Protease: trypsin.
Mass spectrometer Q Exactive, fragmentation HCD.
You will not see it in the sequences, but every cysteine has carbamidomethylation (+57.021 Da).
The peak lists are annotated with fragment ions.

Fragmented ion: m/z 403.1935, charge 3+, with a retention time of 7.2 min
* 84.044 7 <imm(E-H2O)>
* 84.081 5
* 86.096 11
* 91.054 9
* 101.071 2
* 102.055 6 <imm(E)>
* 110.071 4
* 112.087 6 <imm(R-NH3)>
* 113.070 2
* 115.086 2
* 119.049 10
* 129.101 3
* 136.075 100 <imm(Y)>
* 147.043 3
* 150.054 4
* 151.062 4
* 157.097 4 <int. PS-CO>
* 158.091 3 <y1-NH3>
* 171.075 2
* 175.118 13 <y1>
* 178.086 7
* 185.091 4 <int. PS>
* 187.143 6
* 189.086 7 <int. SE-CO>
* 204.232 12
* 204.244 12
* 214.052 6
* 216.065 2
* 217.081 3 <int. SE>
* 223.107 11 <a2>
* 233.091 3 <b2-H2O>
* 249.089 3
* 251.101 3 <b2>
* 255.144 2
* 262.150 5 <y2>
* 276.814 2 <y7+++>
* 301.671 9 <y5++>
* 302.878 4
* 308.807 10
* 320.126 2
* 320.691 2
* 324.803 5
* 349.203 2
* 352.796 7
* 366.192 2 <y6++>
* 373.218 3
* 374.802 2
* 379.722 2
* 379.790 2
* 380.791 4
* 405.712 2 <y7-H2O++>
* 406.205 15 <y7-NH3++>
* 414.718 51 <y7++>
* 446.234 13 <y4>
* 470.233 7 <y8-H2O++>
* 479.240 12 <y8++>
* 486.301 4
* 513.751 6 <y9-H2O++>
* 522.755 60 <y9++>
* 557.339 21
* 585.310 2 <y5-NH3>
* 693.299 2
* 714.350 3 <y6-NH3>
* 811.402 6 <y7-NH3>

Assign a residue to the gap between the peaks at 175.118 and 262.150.
A residue mass of 87.032, that of serine (S), matches the observed gap of 87.032.

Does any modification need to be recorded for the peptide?
No modifications to list.

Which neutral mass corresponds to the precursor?
1206.559 Da, from (m/z − 1.00728) × 3.

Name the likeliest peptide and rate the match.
{"YSEPERPSSR": 0.99}